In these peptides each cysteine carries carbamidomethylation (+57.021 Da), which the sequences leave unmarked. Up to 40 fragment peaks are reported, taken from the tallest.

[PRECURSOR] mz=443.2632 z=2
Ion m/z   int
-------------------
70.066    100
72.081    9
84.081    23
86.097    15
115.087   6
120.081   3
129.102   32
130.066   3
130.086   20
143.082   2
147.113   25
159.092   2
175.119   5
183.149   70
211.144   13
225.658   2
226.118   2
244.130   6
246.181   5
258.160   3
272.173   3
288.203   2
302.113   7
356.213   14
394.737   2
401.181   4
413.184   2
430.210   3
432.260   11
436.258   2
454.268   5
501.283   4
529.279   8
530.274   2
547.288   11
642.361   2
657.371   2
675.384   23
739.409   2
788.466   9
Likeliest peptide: PIKDWVK
Probability correct: 0.99
Formula: C43H68N10O10; Theoretical neutral mass: 884.5120 Da; Precursor mass error: -0.2 ppm; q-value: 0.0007
Matched peaks: 70.066 [P immonium], 183.149 [a2], 129.102 [y1-H2O], 147.113 [y1], 84.081 [K-NH3 immonium], 675.384 [y5], 130.086 [y1-NH3], 86.097 [L/I immonium], 211.144 [b2], 547.288 [y4], 432.260 [y3], 72.081 [V immonium], 788.466 [y6], 529.279 [y4-H2O], 302.113 [int(DW)], 244.130 [int(KD)], 454.268 [b4], 246.181 [y2], 401.181 [int(DWV)], 430.210 [int(KDW)], 739.409 [b6], 159.092 [W immonium], 436.258 [b4-H2O], 657.371 [y5-H2O], 394.737 [y6²⁺]

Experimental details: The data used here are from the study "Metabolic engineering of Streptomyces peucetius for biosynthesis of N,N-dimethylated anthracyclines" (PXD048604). This sample is of Streptomyces peucetius subsp. caesius origin. The sample was digested using trypsin. Fragment spectra were generated by HCD and measured on Q Exactive HF.